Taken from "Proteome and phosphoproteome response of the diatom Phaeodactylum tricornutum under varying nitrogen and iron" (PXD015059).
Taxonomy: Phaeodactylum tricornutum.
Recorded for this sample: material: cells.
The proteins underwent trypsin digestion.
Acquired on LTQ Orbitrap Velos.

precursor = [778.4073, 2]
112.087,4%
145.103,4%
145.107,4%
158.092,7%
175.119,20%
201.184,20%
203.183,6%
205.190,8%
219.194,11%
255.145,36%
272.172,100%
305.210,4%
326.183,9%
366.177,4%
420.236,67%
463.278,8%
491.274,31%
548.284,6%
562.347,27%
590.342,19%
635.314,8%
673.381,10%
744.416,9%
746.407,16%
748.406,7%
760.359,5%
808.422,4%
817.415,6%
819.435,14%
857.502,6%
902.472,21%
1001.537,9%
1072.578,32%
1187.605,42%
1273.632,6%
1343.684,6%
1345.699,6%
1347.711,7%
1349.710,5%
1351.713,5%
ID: [iTRAQ8plex]-DAVM[Oxidation]ALSFEPR
Estimated confidence: high, 99%
Molecular formula: C61[13C]7H110N17[15N]O21S | Calculated mass: 1554.8019 Da | Matched intensity: 75% | Bond coverage: 9 of 10 | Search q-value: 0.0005 | Source protein: Translation initiation factor beta propellor-like domain-containing protein (PTTT1_LOCUS53453, A0A8J9TFC3) | Observed mass: 1554.800 Da
Identified fragments:
mz,ion
272.172,y(2)
420.236,b(1)
255.145,y(2)-NH3
1072.578,y(10)-CH4SO
491.274,b(2)
562.347,a(3)
902.472,y(8)-CH4SO
175.119,y(1)
590.342,b(3)
746.407,precursor-CH4SO^2+
819.435,y(7)
673.381,b(4)-CH4SO
744.416,b(5)-CH4SO
1001.537,y(9)-CH4SO
463.278,a(2)
635.314,y(5)
748.406,y(6)
158.092,y(1)-NH3
857.502,b(6)-CH4SO
548.284,y(4)
808.422,b(5)
112.087,immonium R-NH3
305.210,whole tag